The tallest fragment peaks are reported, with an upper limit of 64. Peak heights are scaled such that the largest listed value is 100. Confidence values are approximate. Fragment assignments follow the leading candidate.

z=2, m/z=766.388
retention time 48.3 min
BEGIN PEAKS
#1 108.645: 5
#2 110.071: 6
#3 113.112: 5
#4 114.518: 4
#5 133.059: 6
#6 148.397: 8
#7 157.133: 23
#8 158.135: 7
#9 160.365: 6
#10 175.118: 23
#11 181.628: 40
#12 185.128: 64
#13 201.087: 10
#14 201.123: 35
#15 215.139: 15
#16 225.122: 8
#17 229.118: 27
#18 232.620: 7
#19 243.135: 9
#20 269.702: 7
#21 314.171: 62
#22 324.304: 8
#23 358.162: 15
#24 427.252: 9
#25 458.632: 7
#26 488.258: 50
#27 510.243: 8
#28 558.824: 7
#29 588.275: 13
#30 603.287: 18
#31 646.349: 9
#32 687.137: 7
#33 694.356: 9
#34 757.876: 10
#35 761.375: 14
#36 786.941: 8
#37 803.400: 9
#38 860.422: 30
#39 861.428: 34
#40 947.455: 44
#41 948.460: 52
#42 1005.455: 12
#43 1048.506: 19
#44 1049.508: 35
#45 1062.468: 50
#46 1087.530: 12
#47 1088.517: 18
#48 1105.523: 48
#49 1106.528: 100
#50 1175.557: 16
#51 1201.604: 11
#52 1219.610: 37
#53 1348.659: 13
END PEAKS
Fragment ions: {"157.133": "a2", "158.135": "a2+i", "175.118": "y1", "185.128": "b2", "201.087": "AE internal", "201.123": "SL internal", "215.139": "EL-28 internal", "225.122": "EL-18 internal", "229.118": "LD internal", "243.135": "EL internal", "314.171": "b3", "427.252": "b4", "488.258": "y4", "603.287": "y5", "757.876": "parent-17(2+)", "803.400": "y7", "860.422": "y8", "947.455": "y9", "948.460": "y9+i", "1048.506": "y10", "1105.523": "y11"}
What it could be:
#1 LAELGTSGSLDGQQR [very high]
Chemical formula: C62H106N20O25
Theoretical neutral mass: 1530.7638 Da
Bond coverage: 10 of 14
Neutral mass: 1530.761 Da
Peptide ends: one end was not made by the enzyme

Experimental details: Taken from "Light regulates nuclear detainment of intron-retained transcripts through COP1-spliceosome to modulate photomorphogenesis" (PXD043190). Derived from Arabidopsis thaliana. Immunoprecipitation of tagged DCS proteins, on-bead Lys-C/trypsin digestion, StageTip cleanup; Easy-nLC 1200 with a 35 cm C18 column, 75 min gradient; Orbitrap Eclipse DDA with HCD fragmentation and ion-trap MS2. Sample conditions: genotype: DCS2 overexpression (YFP tag); treatment: immunoprecipitation bait DCS2 (YFP tag). Proteins were subjected to digestion with trypsin. Note that fragmentation was by HCD.